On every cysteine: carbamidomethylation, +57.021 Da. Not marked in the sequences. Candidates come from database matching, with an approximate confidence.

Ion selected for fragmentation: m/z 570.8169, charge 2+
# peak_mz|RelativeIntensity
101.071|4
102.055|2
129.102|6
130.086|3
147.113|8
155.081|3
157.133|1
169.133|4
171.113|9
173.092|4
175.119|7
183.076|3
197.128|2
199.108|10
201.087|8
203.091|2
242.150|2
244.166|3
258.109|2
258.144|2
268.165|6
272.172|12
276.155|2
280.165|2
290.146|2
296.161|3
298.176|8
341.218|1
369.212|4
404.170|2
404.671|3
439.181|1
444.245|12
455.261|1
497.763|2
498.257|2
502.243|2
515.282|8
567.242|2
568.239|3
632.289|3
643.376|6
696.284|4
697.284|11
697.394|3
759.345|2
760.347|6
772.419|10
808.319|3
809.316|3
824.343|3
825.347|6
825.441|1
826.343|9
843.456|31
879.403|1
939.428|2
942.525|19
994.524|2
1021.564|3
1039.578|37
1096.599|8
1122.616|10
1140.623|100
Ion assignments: 1140.623 (p), 1039.578 (y10), 843.456 (y8), 942.525 (y9), 444.245 (y4), 199.108 (b2), 772.419 (y7), 171.113 (a2), 201.087 (int. AE), 298.176 (b3), 147.113 (y1), 515.282 (y5), 129.102 (y1-H2O), 268.165 (int. PVA), 643.376 (y6), 369.212 (b4), 173.092 (int. AE-CO), 169.133 (int. PV-CO), 130.086 (y1-NH3), 697.394 (b7), 183.076 (int. AE-H2O), 1021.564 (y10-H2O), 498.257 (b5), 258.144 (y5²⁺), 994.524 (b10), 197.128 (int. PV), 497.763 (b10²⁺), 276.155 (y2), 280.165 (b3-H2O), 102.055 (immonium E), 341.218 (a4), 825.441 (y8-H2O)
Potential peptides:
1) TPVAEKAPAEK [99%]
PTMs: none
Calculated mass: 1139.6186 Da
Error: +0.5 ppm
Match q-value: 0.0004
Measured neutral mass: 1139.619 Da
Order taken from the database: P8-A9

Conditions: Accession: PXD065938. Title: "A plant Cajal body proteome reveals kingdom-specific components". Organism(s): Nicotiana benthamiana. Sample details: material: leaf nuclear fractions and isolated Cajal bodies; extract: fluorescence-activated sorted nuclei and particles, crosslink reversed; method: label-free, Orbitrap Exploris 480, top20 HCD; pooled peak list. The sample was digested using trypsin. Fragment m/z values are singly charged equivalents where a charge could be assigned, and as recorded otherwise.